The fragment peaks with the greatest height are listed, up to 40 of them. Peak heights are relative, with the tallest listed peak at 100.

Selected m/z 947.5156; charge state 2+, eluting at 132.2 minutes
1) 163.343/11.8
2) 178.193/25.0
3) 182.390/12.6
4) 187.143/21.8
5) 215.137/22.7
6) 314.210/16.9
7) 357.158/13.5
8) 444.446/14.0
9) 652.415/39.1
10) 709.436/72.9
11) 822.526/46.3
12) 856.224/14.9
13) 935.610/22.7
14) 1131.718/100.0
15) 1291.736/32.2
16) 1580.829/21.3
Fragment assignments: y6 (652.415) | y7 +G (709.436) | y8 +L (822.526) | y9 +L (935.610) | y11 +PV (1131.718) | y12 +C[+57.0215] (1291.736) | y14 +EC[+57.0215] (1580.829) | b2 +TI (215.137) | b3 +V (314.210) | a2 (187.143) | int. C[+57.0215]PV (357.158)
Match: TIVEC[+57.0215]C[+57.0215]PVLLGPPLLGR
Confidence: 99%
Modified residues: carbamidomethylation on C5 and carbamidomethylation on C6; Chemical formula: C84H144N22O23S2; Theoretical neutral mass: 1893.0216 Da; Backbone bonds with an ion: 8 of 16; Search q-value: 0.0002; Source protein: Monocarboxylate transporter 1 (SLC16A1, P53985); Neutral mass: 1893.017 Da

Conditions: The sample is from Homo sapiens. Sample details: material: retinal pigment epithelium, organelle-enriched fraction; clinical group: early AMD (Minnesota Grading System stage 2). Protease for the digest: trypsin. These spectra were measured on Orbitrap Fusion Lumos.